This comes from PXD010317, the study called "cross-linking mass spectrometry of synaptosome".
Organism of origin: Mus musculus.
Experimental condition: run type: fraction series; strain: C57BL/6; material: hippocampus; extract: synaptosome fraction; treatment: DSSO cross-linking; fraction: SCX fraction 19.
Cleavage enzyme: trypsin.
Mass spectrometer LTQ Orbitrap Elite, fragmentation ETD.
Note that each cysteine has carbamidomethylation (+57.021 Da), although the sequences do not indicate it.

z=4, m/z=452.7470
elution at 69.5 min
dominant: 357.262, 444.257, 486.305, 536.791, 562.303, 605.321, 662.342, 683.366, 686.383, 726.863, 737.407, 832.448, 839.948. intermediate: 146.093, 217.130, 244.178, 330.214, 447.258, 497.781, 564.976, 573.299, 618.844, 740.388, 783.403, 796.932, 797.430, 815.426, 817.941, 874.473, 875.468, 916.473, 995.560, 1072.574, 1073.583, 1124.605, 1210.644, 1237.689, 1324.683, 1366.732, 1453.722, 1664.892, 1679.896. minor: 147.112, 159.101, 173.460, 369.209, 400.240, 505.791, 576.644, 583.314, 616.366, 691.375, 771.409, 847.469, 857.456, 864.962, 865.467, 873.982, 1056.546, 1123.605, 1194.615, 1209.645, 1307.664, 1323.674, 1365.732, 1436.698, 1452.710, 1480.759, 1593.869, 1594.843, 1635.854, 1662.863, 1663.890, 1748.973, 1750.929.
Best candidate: QALNEIETRHNEIIK
ID confidence: very strong, 99%
Mods: none; Molecular formula: C77H130N24O26; Monoisotopic mass: 1806.9588 Da; Error: +0.0 ppm; Matched intensity: 84%; Cleavages seen: 14 of 14; Protein: Syntaxin-1B (Stx1b, P61264); Taxon: Mus musculus; Neutral mass: 1806.959 Da; Residues whose order the peaks leave open: none
Peak annotations:
ion	m/z
y1	147.112
y5	616.366
z2	244.178
z3	357.262
z4	486.305
z6	737.407
z6 2+	369.209
z7 2+	447.258
z8 2+	497.781
z9	1123.605
z9 2+	562.303
z10 2+	618.844
z11	1365.732
z11 2+	683.366
z12 2+	740.388
z13 2+	796.932
z14	1663.890
z14 2+	832.448
c1	146.093
c2	217.130
c3	330.214
c4	444.257
c5	573.299
c6	686.383
c7	815.426
c8	916.473
c9	1072.574
c9 2+	536.791
c10 2+	605.321
c11	1323.674
c11 2+	662.342
c12	1452.710
c12 2+	726.863
c13 2+	783.403
c14 2+	839.948
z8+H	995.560
z9+H	1124.605
z10+H	1237.689
z11+H	1366.732
z13+H	1593.869
z14+H	1664.892
z13 2+ iso1	797.430